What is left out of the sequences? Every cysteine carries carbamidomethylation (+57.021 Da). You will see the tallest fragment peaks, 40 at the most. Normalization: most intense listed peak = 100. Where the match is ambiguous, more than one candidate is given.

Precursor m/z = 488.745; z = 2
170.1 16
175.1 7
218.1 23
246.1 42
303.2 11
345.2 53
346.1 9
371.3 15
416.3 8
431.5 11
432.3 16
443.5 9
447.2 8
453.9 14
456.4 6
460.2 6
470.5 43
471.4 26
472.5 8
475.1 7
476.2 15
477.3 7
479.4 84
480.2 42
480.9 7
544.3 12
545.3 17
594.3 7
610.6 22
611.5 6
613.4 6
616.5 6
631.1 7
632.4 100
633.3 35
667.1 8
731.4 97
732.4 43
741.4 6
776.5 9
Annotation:
- 175.1: y1
- 218.1: a2
- 246.1: b2
- 303.2: y2
- 345.2: b3
- 416.3: y3
- 479.4: precursor-H2O^2
- 545.3: y4
- 632.4: y5
- 633.3: y5 13C
- 731.4: y6
- 732.4: y6 13C
Leading candidate: NMVSELQR - 0.99
Theoretical neutral mass: 975.4808 Da | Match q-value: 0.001 | Neutral mass: 975.475 Da | Stretches of unproven order: N1-M2

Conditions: Sampled organism(s): Chlamydomonas reinhardtii. Experimental condition: run type: fraction series; strain: UTEX 2337 (cell wall-less); material: whole cells; extract: nuclear extract (CelLytic PN kit); method: size exclusion fractionation (BioSep-SEC-s4000), Orbitrap Fusion; fraction: 34. Protease: trypsin. MS2 resolution: low (0.5 m/z tolerance).